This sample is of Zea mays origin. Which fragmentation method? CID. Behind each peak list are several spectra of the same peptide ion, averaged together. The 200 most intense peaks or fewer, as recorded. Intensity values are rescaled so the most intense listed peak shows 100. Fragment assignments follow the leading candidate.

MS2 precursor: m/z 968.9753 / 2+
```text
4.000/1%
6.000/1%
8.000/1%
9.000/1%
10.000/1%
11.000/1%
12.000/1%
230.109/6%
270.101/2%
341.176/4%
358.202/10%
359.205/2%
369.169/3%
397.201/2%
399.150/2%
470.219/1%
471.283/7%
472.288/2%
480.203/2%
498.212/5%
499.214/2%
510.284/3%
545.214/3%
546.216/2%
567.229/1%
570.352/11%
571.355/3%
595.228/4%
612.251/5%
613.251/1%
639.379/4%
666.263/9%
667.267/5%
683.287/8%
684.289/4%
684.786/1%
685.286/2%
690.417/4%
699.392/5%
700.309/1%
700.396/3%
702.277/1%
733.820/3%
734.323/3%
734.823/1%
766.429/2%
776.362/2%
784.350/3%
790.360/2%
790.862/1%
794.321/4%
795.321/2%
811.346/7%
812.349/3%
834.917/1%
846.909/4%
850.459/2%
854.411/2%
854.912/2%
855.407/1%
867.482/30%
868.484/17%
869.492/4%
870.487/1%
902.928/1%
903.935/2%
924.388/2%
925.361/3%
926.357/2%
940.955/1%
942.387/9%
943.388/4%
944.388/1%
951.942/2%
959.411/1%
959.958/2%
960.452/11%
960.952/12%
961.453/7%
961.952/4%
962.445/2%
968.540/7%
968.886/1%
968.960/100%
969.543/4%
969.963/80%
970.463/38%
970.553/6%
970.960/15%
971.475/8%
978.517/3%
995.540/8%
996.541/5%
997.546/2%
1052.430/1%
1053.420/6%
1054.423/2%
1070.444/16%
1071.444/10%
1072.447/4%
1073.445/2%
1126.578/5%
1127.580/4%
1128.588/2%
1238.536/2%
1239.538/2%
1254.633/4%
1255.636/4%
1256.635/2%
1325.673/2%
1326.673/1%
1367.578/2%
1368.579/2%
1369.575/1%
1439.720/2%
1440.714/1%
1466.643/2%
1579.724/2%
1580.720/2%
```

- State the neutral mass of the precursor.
  With 1.00728 as the proton mass, (m/z − 1.00728) × 2 = 1935.936 Da.

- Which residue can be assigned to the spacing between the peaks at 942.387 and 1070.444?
  Here the gap is 128.057, a match for glutamine (Q) with its residue mass of 128.059.

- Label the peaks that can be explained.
  230.109 = y2, 270.101 = b3, 341.176 = y3-NH3, 358.202 = y3, 359.205 = y3 isotope, 369.169 = b4, 397.201 = internal PAEV, 470.219 = a5, 471.283 = y4, 472.288 = y4 isotope, 480.203 = b5-H2O, 498.212 = b5, 499.214 = b5 isotope, 510.284 = internal PAEVL, 570.352 = y5, 571.355 = y5 isotope, 595.228 = b6-NH3, 612.251 = b6, 613.251 = b6 isotope, 666.263 = b7-NH3, 667.267 = b7-NH3 isotope, 683.287 = b7, 684.289 = b7 isotope, 685.286 = b7 2nd isotope, 699.392 = y6, 700.396 = y6 isotope, 776.362 = y14-NH3++, 794.321 = b8-NH3, 795.321 = b8-NH3 isotope, 811.346 = b8, 812.349 = b8 isotope, 850.459 = y8-NH3, 854.411 = b16++, 854.912 = b16++ isotope, 855.407 = b16++ 2nd isotope, 867.482 = y8, 868.484 = y8 isotope, 869.492 = y8 2nd isotope, 870.487 = y8 3rd isotope, 902.928 = b17++, 924.388 = b9-H2O, 925.361 = b9-NH3, 926.357 = b9-NH3 isotope, 942.387 = b9, 943.388 = b9 isotope, 944.388 = b9 2nd isotope, 959.958 = p-H2O++, 960.452 = p-NH3++, 960.952 = p-NH3++ isotope, 961.453 = p-NH3++ 2nd isotope, 961.952 = p-NH3++ 3rd isotope, 968.960 = p++, 978.517 = y9-NH3, 995.540 = y9, 996.541 = y9 isotope, 997.546 = y9 2nd isotope, 1052.430 = b10-H2O, 1053.420 = b10-NH3, 1054.423 = b10-NH3 isotope, 1070.444 = b10, 1071.444 = b10 isotope, 1072.447 = b10 2nd isotope, 1073.445 = b10 3rd isotope, 1126.578 = y10, 1127.580 = y10 isotope, 1128.588 = y10 2nd isotope, 1238.536 = b12, 1239.538 = b12 isotope, 1254.633 = y11, 1255.636 = y11 isotope, 1256.635 = y11 2nd isotope, 1325.673 = y12, 1326.673 = y12 isotope, 1367.578 = b13, 1368.579 = b13 isotope, 1369.575 = b13 2nd isotope, 1439.720 = y13, 1440.714 = y13 isotope, 1466.643 = b14, 1579.724 = b15, 1580.720 = b15 isotope

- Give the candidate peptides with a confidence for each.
  GPDVENAQMQPAEVLKPN
Probability: 98%
Also possible: none close